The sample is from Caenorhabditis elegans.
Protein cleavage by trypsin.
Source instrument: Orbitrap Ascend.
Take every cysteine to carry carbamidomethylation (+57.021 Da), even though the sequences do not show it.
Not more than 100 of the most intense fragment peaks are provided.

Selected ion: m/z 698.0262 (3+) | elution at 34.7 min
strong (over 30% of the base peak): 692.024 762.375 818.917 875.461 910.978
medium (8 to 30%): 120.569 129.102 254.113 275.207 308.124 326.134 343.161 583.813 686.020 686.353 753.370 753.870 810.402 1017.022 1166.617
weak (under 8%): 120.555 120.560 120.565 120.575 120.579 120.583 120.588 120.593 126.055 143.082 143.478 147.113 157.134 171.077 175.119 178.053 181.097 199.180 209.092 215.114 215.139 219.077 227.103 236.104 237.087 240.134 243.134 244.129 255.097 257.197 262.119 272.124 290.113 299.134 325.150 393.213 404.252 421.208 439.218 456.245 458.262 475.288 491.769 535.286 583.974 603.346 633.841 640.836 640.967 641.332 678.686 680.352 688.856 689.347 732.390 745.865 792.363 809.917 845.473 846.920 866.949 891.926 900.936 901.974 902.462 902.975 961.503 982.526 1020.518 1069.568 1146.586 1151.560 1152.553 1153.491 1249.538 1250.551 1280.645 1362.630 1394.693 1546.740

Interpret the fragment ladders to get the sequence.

The precursor's neutral mass is 2091.057 Da, given m/z 698.0262 and charge 3+.

Here is the y series, read from the C-terminus and starting from water plus a proton (19.018):
y1 147.113: +128.095 = K
y2 275.207: +128.094 = K
y3 404.252: +129.045 = E
y4 475.288: +71.036 = A
y5 603.346: +128.058 = Q
y6 732.390: +129.044 = E
y7 845.473: +113.083 = L/I
y8 982.526: +137.053 = H
y9 1069.568: +87.042 = S
y10 1166.617: +97.049 = P
y12 1394.693: +228.076 = a gap (could be M + P, or N + N, in either order)
Intact peptide (MH+) less the final y ion: 697.37 = residues left unassigned

The b series is read from the N-terminus and starts from a proton (1.007):
b1 171.077: +170.070 = Q with the terminal +42.01
b2 272.124: +101.047 = T
b3 343.161: +71.037 = A
b4 456.245: +113.084 = L/I

From b 456.245, y 1394.693 and the neutral mass: 242.13 = a gap (could be E + L/I, or K + N, in either order)

Combined: [Acetyl]-QTAL[gap 242.13][gap 228.076]PSHLEQAEKK. These steps give only the mass of each gap. I and L are not distinguished.

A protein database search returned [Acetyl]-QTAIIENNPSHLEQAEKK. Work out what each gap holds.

242.13: IE, 242.127 by calculation
228.076: NN, 228.086 by calculation
Whole peptide: calculated 2091.060 Da, measured 2091.057.

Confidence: 0.85
Explained peaks: y1-H2O at 129.102; a1 at 143.082; y1 at 147.113; b1 at 171.077; internal IE-CO at 215.139; internal IE at 243.134; a2 at 244.129; b2-H2O at 254.113; b2-NH3 at 255.097; y2-H2O at 257.197; b2 at 272.124; y2 at 275.207; internal NPS at 299.134; b3-H2O at 325.150; b3-NH3 at 326.134; b3 at 343.161; y3 at 404.252; b4-NH3 at 439.218; b4 at 456.245; y4-NH3 at 458.262; y4 at 475.288; y8^2+ at 491.769; y9^2+ at 535.286; y10^2+ at 583.813; y15^3+ at 583.974; y5 at 603.346; y11^2+ at 640.836; y11^2+ iso1 at 641.332; y12-H2O^2+ at 688.856; y12-NH3^2+ at 689.347; parent-H2O^3+ at 692.024; y6 at 732.390; y13-H2O^2+ at 753.370; y13-NH3^2+ at 753.870; y13^2+ at 762.375; y14-H2O^2+ at 809.917; y14-NH3^2+ at 810.402; y14^2+ at 818.917; y7 at 845.473; y15-NH3^2+ at 866.949; y15^2+ at 875.461; y16-H2O^2+ at 901.974; y16-NH3^2+ at 902.462; y16^2+ at 910.978; y17^2+ at 961.503; y8 at 982.526; y9 at 1069.568; y10 at 1166.617; y12 at 1394.693